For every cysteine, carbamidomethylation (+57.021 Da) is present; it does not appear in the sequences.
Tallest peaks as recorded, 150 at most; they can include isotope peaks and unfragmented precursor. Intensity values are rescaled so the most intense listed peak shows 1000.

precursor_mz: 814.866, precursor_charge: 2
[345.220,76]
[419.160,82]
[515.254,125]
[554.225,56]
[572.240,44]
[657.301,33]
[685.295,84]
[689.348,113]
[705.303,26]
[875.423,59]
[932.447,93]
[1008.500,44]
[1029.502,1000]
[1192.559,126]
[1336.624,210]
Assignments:
- y3, 345.22
- y6, 689.35
- y7, 875.42
- y8, 932.45
- y9, 1029.50
- y9^2, 515.25
- y10, 1192.56
- y12, 1336.62
- b4-H2O, 419.16
- int PGWSQE, 685.30
Rank 1: YEGSYPGWSQEPTK [almost certain, 99%]
Mods: none
Matched intensity: 91%
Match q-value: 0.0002
Order taken from the database: Y1-E2, G3-S4, S9-E11, P12-K14

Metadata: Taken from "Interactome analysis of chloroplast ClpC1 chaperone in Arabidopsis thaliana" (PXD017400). The sample was taken from Arabidopsis thaliana. Sample conditions: material: rosette leaf, StrepTactin affinity eluate. Proteins were subjected to digestion with trypsin. Spectrometer: Q Exactive.